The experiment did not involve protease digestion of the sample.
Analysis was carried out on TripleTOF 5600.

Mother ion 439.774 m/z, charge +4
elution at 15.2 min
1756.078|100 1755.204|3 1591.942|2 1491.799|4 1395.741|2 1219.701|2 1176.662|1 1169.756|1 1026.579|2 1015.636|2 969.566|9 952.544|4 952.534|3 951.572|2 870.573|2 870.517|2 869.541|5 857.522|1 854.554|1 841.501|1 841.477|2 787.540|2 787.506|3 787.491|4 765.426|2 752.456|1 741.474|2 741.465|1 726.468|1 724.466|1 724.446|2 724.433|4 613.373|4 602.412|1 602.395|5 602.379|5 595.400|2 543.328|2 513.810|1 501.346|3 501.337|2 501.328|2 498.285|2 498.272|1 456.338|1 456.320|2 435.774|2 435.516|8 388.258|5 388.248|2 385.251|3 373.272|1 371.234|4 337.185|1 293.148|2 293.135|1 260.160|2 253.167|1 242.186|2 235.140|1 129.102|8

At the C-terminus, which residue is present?
Glutamine (Q).

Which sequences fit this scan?
1) KIRTIELDGKTIKLQ, probability 99%

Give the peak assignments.
242.19 -> b2 | 260.16 -> y2 | 371.23 -> b6^2 | 385.25 -> y7-H2O^2 | 388.26 -> y3 | 435.52 -> p-NH3^4 | 456.32 -> int. TIKL | 501.34 -> y4 | 513.81 -> b9^2 | 543.33 -> y14^3 | 595.40 -> b5-NH3 | 602.40 -> y5 | 724.43 -> b6-NH3 | 741.47 -> b6 | 787.51 -> y7 | 854.55 -> b7 | 951.57 -> b8-H2O | 952.54 -> b8-NH3 | 969.57 -> b8 | 1026.58 -> b9 | 1756.08 -> p

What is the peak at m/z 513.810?
Peak at m/z 513.810, assigned b9^2: the first 9 residues (KIRTIELDG), charge 2+.

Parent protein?
Ras-related protein Rab-1A (RAB1A, P62820), residues 49 to 63 (not unique: other genes encoding it, 1).

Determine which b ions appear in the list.
b2, b6, b7, b8 and b9.